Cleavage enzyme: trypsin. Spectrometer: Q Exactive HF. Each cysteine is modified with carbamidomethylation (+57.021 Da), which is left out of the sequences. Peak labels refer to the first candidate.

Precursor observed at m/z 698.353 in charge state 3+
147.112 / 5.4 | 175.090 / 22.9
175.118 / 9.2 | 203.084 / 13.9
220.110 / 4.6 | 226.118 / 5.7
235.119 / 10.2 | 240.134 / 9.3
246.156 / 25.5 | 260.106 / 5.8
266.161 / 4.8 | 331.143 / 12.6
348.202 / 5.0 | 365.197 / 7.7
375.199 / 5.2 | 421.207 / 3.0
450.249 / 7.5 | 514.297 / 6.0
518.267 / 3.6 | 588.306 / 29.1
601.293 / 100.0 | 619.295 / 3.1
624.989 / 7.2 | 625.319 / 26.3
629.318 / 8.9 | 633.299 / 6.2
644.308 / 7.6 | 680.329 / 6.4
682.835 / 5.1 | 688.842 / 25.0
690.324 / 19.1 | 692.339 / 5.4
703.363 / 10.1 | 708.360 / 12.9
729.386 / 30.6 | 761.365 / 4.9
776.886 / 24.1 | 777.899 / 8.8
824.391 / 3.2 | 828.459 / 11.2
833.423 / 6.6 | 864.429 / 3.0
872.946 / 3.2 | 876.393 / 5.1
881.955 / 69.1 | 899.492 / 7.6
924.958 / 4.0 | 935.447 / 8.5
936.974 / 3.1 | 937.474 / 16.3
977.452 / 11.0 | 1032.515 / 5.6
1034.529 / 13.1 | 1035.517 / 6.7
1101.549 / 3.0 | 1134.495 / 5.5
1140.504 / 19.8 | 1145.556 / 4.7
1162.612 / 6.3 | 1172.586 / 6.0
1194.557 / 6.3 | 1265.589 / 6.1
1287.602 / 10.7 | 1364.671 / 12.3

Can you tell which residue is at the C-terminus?
Arginine, symbol R.

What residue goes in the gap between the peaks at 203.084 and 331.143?
Between the peaks lies a gap of 128.059, matching glutamine (Q), for which the residue mass is 128.059.

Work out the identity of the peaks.
mz,ion
175.090,a_2
175.118,y_1
203.084,b_2
226.118,internal QP
246.156,y_2
260.106,internal MQ
266.161,internal HK
331.143,b_3
348.202,internal PIH
365.197,y_6(2+)
375.199,y_3
450.249,y_8(2+)
588.306,y_16(3+)
601.293,y_5
633.299,b_12(2+)
644.308,y_12(2+)
682.835,b_13(2+)
708.360,y_13(2+)
729.386,y_6
776.886,y_14(2+)
828.459,y_7
833.423,y_15(2+)
872.946,y_16-H2O(2+)
881.955,y_16(2+)
899.492,y_8
936.974,y_17-H2O(2+)
937.474,y_17-NH3(2+)
1101.549,y_10
1172.586,y_11
1194.557,b_11
1265.589,b_12
1287.602,y_12

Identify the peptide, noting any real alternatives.
AMQPIHKDASDAVKPEEAR (99%)
Likely also present: EKYTDEEELNK (2+, m/z 699.33): y_1 147.112, b_3 421.207, y_6 761.365, y_7 876.393, y_9 1140.504